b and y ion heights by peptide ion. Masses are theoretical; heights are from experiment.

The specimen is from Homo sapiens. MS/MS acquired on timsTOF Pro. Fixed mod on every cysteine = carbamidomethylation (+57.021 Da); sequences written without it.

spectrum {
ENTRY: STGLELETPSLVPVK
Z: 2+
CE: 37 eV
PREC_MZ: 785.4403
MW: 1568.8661
          mz           RA        label
--------------------------------------
     343.234          621           y3
     359.193          999           b4
     442.302          266           y4
     488.235          744           b5
     555.386          466           y5
     601.319          522           b6
     642.419          311           y6
     730.362          566           b7
     739.471          522           y7
     840.519          411           y8
     969.562          955           y9
    1082.646          400          y10
    1211.688          333          y11
    1227.647          611          b12
}

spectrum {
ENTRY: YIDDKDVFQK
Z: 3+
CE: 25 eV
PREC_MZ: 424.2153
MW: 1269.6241
          mz           RA        label
--------------------------------------
     275.171          999           y2
     392.182          296           b3
     422.240          505           y3
     497.746          768        y8^2+
     521.308          604           y4
     636.335          593           y5
     849.399          395           b7
}

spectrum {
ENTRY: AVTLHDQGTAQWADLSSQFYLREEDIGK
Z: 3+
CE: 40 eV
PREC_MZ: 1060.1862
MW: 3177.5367
          mz           RA        label
--------------------------------------
     317.218          597           y3
     432.245          543           y4
     497.751          749       b10^2+
     522.303          434           b5
     637.330          521           b6
     654.820          901       b12^2+
     690.330          858           y6
     747.852          500       b14^2+
     842.931          652       y14^2+
     846.432          413           y7
     923.458          239           b9
     935.963          261       y16^2+
     955.456          543       b18^2+
    1029.002          999       y17^2+
    1122.554          369          b11
    1128.550          977       y19^2+
    1269.647          130          y10
    1271.614          402       y22^2+
    1308.633          500          b12
    1309.635          141       b23^2+
    1329.128          293       y23^2+
    1431.670          554       b25^2+
    1488.212          391       b26^2+
}

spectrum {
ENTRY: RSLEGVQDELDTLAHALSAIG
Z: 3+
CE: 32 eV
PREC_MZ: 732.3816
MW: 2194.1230
          mz           RA        label
--------------------------------------
     260.160          475           y3
     347.193          475           y4
     486.267          630           b4
     507.746          699        b9^2+
     543.289          223           b5
     621.802          776       b11^2+
     642.357          204           b6
     728.868          562       b13^2+
     739.410          456           y8
     770.416          815           b7
     777.394          204       y15^2+
     832.916          640       b15^2+
     868.434          427       b16^2+
     885.442          262           b8
     924.976          999       b17^2+
     953.541          466          y10
     968.492          398       b18^2+
    1004.011          863       b19^2+
    1014.485          553           b9
}

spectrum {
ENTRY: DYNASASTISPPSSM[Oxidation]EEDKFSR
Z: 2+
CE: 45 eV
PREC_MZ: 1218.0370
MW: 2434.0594
          mz           RA        label
--------------------------------------
     393.140          876           b3
     537.314          999           y4
     551.210          553           b5
    1010.443          446          b10
    1107.495          507          b11
    1425.631          353          y12
    1512.663          584          y13
}

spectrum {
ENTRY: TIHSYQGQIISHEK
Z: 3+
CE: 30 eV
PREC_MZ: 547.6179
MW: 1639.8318
          mz           RA        label
--------------------------------------
     276.155           51           y2
     307.169          163        y5^2+
     352.198          160           b3
     363.711          110        y6^2+
     365.680          134        b6^2+
     394.190          227        b7^2+
     413.214          374           y3
     439.230          282           b4
     456.251           90        y8^2+
     458.220          106        b8^2+
     500.246          746           y4
     602.293          128           b5
     613.330          999           y5
     713.857          335       y12^2+
     726.414          398           y6
     730.352           97           b6
     787.373          216           b7
     854.473           99           y7
     911.495          112           y8
     915.432          187           b8
    1028.516           42           b9
    1039.553           22           y9
    1141.600           99          b10
}

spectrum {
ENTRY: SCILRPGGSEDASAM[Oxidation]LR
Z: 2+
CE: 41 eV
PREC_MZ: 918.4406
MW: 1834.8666
          mz           RA        label
--------------------------------------
     248.070          579           b2
     630.339          767           b5
     664.345          999           y6
     779.372          348           y7
     928.467          622           b9
    1057.510          188          b10
    1172.536          333          b11
    1206.542          579          y12
}

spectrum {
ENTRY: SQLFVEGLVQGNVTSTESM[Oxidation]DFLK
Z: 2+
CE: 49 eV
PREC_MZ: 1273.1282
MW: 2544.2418
          mz           RA        label
--------------------------------------
     216.098          882           b2
     260.197          714           y2
     329.182          661           b3
     407.265          921           y3
     476.250          532           b4
     522.292          934           y4
     575.319          779           b5
     669.328          675           y5
     704.361          610           b6
     756.360          661           y6
     761.383          908           b7
     874.467          532           b8
     973.535          739           b9
     986.450          169           y8
    1073.482          480           y9
    1174.530          999          y10
    1272.658          986          b12
    1273.598          843          y11
    1371.727          337          b13
    1387.641          791          y12
    1444.662          714          y13
    1472.774          545          b14
}

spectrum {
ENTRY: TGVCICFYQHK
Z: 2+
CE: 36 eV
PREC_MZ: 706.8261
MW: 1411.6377
          mz           RA        label
--------------------------------------
     258.145          416           b3
     284.172          333           y2
     412.230          439           y3
     418.175          295           b4
     531.260          530           b5
     575.294          272           y4
     691.290          265           b6
     722.362          651           y5
     838.359          318           b7
     882.393          484           y6
     995.477          999           y7
    1155.507          356           y8
}